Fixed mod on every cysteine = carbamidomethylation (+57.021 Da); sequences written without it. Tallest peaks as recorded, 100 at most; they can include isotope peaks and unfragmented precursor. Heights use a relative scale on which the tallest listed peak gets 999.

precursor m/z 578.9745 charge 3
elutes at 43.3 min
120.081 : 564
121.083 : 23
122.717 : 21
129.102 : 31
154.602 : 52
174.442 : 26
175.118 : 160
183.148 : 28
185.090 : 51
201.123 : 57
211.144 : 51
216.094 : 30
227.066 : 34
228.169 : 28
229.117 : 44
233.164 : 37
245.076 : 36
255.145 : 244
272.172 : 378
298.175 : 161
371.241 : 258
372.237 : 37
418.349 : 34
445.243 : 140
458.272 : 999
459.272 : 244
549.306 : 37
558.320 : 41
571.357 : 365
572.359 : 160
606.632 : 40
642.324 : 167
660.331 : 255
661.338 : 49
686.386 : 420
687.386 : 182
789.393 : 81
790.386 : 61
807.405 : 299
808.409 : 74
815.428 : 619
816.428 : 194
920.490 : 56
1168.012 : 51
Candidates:
* SPLFSQFIEDLSVPR | 99%
Formula: C80H123N19O24; Theoretical neutral mass: 1733.8988 Da; Precursor error: +1.6 ppm; Order not fixed by the main ion series: S1-P2, S5-Q6
Annotated peaks: y4 458.272 | y7 815.428 | immonium F 120.081 | y6 686.386 | y2 272.172 | y5 571.357 | b7 807.405 | y3 371.241 | b6 660.331 | y2-NH3 255.145 | y4 iso1 459.272 | y7 iso1 816.428 | y6 iso1 687.386 | b6-H2O 642.324 | b3 298.175 | y1 175.118 | y5 iso1 572.359 | b4 445.243 | b7-H2O 789.393 | b7 iso1 808.409 | b7-NH3 790.386 | internal LS 201.123 | b8 920.490 | b2 185.090 | internal PL 211.144 | b6 iso1 661.338 | internal DL 229.117 | internal ED 245.076 | internal ED-H2O 227.066 | internal PL-CO 183.148 | immonium F iso1 121.083

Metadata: The sample was taken from Musa AAB Group. Lyophilized fruit pulp; phenol extraction with ammonium acetate precipitation; 20 µg protein trypsin digested, C18 spin column cleanup; Ultimate 3000 UPLC with Q Exactive Orbitrap; label-free quantification in Progenesis with Mascot search. Recorded for this sample: material: fruit pulp; extract: phenol extraction, ammonium acetate precipitation, tryptic digest. The proteins were cleaved with trypsin. Mass spectrometer: Q Exactive.